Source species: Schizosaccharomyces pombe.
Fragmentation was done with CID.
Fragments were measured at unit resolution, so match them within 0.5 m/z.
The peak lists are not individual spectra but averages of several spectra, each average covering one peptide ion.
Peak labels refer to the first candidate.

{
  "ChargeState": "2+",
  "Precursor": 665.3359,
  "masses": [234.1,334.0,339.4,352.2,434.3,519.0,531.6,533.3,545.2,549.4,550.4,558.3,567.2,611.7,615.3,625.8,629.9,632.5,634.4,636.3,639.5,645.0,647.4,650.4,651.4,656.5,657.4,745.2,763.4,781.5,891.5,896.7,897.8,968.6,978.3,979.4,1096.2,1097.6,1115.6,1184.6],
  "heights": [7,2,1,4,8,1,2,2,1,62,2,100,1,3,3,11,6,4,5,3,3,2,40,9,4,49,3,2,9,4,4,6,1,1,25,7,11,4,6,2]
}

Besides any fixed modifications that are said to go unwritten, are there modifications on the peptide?
No.

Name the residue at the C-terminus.
Lysine, symbol K.

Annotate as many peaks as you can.
558.3 [y10++] | 549.4 [y5] | 656.5 [p-H2O++] | 763.4 [y7] | 650.4 [y6] | 434.3 [y4] | 234.1 [y2] | 896.7 [b8] | 1115.6 [y10] | 651.4 [y6 iso1] | 1097.6 [y10-H2O] | 891.5 [y8] | 352.2 [b3] | 781.5 [b7] | 897.8 [b8 iso1]

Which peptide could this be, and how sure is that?
  TIHSQLTDAESK 0.99